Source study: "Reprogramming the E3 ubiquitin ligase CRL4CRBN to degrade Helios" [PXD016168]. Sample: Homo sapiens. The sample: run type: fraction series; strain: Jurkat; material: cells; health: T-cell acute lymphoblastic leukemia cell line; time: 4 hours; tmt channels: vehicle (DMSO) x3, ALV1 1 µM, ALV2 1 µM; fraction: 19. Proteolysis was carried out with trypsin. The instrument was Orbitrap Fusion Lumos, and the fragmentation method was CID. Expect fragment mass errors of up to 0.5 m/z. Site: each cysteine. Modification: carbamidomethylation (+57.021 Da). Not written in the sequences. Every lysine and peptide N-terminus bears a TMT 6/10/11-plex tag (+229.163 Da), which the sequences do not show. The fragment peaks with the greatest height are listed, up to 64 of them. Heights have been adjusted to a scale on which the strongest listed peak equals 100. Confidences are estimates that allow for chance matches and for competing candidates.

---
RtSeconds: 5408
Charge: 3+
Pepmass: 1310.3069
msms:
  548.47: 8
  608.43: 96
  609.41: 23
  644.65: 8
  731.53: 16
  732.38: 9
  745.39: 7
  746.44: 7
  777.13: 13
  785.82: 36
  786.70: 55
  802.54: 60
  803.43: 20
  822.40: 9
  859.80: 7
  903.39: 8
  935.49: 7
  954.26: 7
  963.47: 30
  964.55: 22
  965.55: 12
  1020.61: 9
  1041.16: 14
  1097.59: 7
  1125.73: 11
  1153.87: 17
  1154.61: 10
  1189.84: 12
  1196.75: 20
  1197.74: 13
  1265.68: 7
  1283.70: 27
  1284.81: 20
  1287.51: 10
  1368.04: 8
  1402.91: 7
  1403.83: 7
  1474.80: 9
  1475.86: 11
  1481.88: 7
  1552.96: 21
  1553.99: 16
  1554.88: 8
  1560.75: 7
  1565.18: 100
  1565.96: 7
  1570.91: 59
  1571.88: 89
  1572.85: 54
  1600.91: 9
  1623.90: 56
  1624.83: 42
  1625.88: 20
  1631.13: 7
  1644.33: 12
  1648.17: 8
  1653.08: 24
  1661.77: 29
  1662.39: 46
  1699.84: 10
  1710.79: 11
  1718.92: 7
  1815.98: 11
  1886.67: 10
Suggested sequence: AGQGTSAPPEASPTAAPESSTSFPPAPTSGMSHPPPAAR, 0.90
PTMs: only the fixed ones; Molecular formula: C166[13C]4H263N46[15N]O58S; Calculated mass: 3927.8900 Da; Precursor error: +2.2 ppm; Share of listed intensity explained: 50%; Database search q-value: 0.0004; Protein match: UV excision repair protein RAD23 homolog A (RAD23A, P54725); Position in protein: 81-119; Order not fixed by the main ion series: A1-S6, P8-E10, P13-T14, P17-S22, P24-S29, M31-S32, P34-R39
Peak annotations: 608.43 -> y6, 609.41 -> y6 isotope, 731.53 -> b6, 732.38 -> b6 isotope, 745.39 -> y7, 777.13 -> b15++ or y16-H2O++, 802.54 -> b7, 803.43 -> b7 isotope, 859.80 -> y17++, 963.47 -> y9, 964.55 -> y9 isotope, 1020.61 -> y10, 1125.73 -> b10, 1153.87 -> y23++, 1196.75 -> b11, 1197.74 -> b11 isotope, 1265.68 -> b12-H2O, 1283.70 -> b12, 1284.81 -> b12 isotope, 1474.80 -> b30-H2O++, 1481.88 -> b14, 1552.96 -> b15, 1553.99 -> b15 isotope, 1570.91 -> y16, 1623.90 -> b16, 1624.83 -> b16 isotope, 1661.77 -> b33++, 1699.84 -> y17-H2O